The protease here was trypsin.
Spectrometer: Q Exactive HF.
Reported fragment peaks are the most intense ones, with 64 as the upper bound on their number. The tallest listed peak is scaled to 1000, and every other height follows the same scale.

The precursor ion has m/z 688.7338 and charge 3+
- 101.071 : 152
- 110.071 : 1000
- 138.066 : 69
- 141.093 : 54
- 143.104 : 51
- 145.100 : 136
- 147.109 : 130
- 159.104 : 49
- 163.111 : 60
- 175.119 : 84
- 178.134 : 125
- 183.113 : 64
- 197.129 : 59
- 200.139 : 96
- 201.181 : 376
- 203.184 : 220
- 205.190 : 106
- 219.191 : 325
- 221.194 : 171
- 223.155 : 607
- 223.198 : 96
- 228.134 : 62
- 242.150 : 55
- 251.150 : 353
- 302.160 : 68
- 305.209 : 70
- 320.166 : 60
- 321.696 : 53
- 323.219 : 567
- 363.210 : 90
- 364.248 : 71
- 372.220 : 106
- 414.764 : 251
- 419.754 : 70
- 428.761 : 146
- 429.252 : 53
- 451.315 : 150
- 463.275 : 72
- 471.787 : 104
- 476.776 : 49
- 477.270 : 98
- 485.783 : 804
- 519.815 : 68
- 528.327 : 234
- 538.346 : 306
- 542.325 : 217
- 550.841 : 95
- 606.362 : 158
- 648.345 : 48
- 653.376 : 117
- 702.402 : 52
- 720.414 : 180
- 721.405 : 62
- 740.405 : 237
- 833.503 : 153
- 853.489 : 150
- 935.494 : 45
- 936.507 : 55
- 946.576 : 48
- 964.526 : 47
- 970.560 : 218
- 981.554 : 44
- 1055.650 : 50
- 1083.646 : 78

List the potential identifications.
(itraq8)-HISTLNIQLSDSK(itraq8)
Estimated confidence: high, 99%

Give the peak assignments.
101.071 (Imm-Q) | 110.071 (Imm-H) | 200.139 (internal-LN-CO) | 228.134 (internal-LN) | 242.150 (internal-IQ) | 321.696 (b3^2) | 363.210 (b4-H2O^2) | 372.220 (b4^2) | 419.754 (b5-H2O^2) | 428.761 (b5^2) | 451.315 (y1) | 476.776 (b6-H2O^2) | 477.270 (b6-NH3^2) | 485.783 (b6^2) | 538.346 (y2) | 542.325 (b7^2) | 606.362 (b8^2) | 653.376 (y3) | 740.405 (y4) | 853.489 (y5) | 964.526 (y6-NH3) | 970.560 (b6) | 981.554 (y6) | 1055.650 (a7) | 1083.646 (b7)

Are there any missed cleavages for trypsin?
No missed cleavages.

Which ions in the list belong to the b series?
b3, b4, b5, b6, b7 and b8.

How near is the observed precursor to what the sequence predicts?
Compared with the calculated m/z (688.7352), the error amounts to -2.0 ppm.

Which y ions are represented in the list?
y1, y2, y3, y4, y5 and y6.